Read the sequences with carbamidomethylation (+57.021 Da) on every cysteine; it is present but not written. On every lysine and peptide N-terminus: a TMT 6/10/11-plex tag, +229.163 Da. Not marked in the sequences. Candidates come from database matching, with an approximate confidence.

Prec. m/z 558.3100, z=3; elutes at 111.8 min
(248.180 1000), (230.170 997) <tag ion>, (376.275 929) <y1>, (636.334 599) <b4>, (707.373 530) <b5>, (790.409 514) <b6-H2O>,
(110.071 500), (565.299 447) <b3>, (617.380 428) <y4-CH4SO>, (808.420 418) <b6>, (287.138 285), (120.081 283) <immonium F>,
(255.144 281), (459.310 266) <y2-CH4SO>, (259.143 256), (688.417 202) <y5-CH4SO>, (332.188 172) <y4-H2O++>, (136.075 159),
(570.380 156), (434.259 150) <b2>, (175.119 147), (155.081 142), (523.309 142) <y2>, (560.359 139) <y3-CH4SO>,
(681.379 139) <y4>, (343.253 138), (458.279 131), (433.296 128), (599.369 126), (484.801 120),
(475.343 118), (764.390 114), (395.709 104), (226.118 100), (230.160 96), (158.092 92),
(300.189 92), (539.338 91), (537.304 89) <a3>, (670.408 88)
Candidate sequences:
1) FGMAATLAGTM[Oxidation]K (99%)
Chemical formula: C68[13C]8H127N15[15N]2O20S2 | Calculated mass: 1671.9094 Da | Precursor mass error: -0.7 ppm | Matched intensity: 59% | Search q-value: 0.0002 | Source protein: Very long-chain specific acyl-CoA dehydrogenase, mitochondrial (Acadvl, P50544) | Residues: 343-354

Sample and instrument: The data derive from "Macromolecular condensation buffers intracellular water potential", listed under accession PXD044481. This one is from Mus musculus. Sample conditions: material: primary lung fibroblasts; tmt channels: control, hypoosmotic, hyperosmotic, low temperature, high temperature (duplicates) mixed in one run. The protease here was trypsin. Mass spectrometer: Q Exactive. Fragmentation method: HCD.